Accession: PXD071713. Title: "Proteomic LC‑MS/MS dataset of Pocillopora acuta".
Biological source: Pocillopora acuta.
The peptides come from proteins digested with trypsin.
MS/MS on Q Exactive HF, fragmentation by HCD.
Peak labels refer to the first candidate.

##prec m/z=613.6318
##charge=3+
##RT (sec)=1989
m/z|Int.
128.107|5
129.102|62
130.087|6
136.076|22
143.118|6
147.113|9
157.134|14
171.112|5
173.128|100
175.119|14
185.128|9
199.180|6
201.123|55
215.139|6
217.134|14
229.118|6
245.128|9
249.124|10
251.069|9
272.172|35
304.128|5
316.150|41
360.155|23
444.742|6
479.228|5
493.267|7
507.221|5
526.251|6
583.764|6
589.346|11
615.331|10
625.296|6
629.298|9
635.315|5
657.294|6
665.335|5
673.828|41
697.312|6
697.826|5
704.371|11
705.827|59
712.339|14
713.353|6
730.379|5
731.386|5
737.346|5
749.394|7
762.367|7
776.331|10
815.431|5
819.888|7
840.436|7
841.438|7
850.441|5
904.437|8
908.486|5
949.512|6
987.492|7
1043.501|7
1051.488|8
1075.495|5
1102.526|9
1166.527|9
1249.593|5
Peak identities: {"y1 +R": 175.119, "y2 +P": 272.172, "y5 +NNE": 629.298, "y6 +M(ox)": 776.331, "y7 +K": 904.437, "y8 +F": 1051.488, "y8²⁺": 526.251, "y9 +D": 1166.527, "y9²⁺": 583.764, "y10²⁺ +F": 657.294, "y11²⁺ +P": 705.827, "y12²⁺ +I": 762.367, "y13²⁺ +D": 819.888, "b2 +TV": 201.123, "b3 +D": 316.150, "y4-H2O²⁺": 249.124, "y6-CH4SO": 712.339, "y7-CH4SO": 840.436, "y9-CH4SO": 1102.526, "y10-CH4SO": 1249.593, "y10-CH4SO²⁺": 625.296, "y11-CH4SO²⁺": 673.828, "y11-NH3²⁺": 697.312, "a2": 173.128, "internal PF-CO": 217.134, "internal DI": 229.118, "internal PF": 245.128, "internal PFD": 360.155, "internal PFDF": 507.221, "internal PFDFK": 635.315, "y7-CH4SO iso1": 841.438}
Peptide: TVDIPFDFKM(ox)NNEPR
ID confidence: very high
Modifications: oxidation on M10 | Precursor mass error: +3.6 ppm | Bond coverage: 11 of 14 | Observed mass: 1837.874 Da | Termini: one end was not made by the enzyme | Order taken from the database: T1-V2, N11-E13